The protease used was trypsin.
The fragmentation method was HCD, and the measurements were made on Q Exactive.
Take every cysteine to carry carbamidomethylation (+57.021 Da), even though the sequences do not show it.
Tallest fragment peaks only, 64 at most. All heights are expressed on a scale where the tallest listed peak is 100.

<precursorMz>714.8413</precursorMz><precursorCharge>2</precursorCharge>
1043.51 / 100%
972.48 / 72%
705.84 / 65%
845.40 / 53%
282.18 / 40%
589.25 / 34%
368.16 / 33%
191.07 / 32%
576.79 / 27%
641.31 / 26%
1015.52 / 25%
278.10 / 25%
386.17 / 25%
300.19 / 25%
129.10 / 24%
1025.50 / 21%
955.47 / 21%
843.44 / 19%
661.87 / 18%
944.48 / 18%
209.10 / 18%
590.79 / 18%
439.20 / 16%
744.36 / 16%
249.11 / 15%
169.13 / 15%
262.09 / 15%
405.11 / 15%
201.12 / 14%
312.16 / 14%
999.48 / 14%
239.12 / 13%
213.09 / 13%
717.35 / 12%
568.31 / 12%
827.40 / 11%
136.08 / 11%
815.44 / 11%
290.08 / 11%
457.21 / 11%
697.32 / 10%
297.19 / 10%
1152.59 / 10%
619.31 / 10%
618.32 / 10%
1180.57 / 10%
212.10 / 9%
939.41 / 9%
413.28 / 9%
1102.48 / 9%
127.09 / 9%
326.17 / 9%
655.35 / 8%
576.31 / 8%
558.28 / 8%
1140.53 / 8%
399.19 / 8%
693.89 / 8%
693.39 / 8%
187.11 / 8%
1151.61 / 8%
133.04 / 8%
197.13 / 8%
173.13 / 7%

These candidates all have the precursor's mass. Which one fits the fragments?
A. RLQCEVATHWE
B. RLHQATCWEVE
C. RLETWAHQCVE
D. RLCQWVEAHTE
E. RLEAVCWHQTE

Best fit: D

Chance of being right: 0.99
Explained peaks:
m/z 133.04: C(cam) immonium
m/z 249.11: y2
m/z 368.16: y3-H2O
m/z 386.17: y3
m/z 439.20: y4-H2O
m/z 457.21: y4
m/z 558.28: b4
m/z 590.79: b9^2
m/z 641.31: b10^2
m/z 705.84: precursor-H2O^2
m/z 744.36: b5
m/z 815.44: a6
m/z 843.44: b6
m/z 944.48: a7
m/z 972.48: b7
m/z 1015.52: a8
m/z 1025.50: b8-H2O
m/z 1043.51: b8
m/z 1180.57: b9